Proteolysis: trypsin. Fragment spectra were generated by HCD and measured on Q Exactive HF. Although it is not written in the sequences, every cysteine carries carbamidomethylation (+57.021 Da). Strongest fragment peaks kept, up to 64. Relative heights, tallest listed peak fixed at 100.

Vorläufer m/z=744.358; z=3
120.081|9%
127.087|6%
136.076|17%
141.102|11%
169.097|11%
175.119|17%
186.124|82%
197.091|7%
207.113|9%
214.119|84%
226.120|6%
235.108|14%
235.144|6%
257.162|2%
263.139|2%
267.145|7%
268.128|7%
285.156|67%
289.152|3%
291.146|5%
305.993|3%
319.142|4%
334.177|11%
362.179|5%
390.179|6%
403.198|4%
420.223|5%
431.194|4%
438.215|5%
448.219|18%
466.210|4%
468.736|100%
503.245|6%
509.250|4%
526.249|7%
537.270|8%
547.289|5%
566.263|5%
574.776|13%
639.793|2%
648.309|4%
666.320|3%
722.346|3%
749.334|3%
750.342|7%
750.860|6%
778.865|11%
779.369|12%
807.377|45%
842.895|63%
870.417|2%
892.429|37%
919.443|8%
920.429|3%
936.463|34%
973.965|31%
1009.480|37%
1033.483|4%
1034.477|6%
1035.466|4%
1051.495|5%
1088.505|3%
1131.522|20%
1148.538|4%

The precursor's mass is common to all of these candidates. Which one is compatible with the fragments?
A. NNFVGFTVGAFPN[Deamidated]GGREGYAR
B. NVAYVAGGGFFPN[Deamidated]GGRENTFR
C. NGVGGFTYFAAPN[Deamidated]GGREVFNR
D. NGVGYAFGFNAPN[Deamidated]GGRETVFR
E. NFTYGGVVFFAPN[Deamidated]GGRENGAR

It is B, NVAYVAGGGFFPN[Deamidated]GGRENTFR.

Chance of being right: 99%
Fragment matches:
- 468.736: y8^2
- 214.119: b2
- 186.124: a2
- 285.156: b3
- 842.895: y16^2
- 807.377: y15^2
- 1009.480: y19^2
- 892.429: y17^2
- 936.463: b10
- 973.965: y18^2
- 1131.522: y10-NH3
- 448.219: b4
- 136.076: immonium Y
- 175.119: y1
- 235.108: AY internal
- 574.776: y10^2
- 779.369: y14^2 isotope
- 334.177: VAY internal
- 778.865: y14^2
- 207.113: AY-CO internal
- 120.081: immonium F
- 197.091: b2-NH3
- 268.128: b3-NH3
- 526.249: y9^2
- 267.145: b3-H2O
- 235.144: YV-CO internal
- 566.263: y10-NH3^2
- 547.289: b5
- 420.223: a4
- 1051.495: y9
- 1033.483: y9-H2O
- 319.142: GGGF internal
- 648.309: y11^2
- 1148.538: y10
- 431.194: b4-NH3
- 403.198: y6-NH3^2
- 666.320: y5
- 263.139: YV internal
- 257.162: a3
- 639.793: y11-NH3^2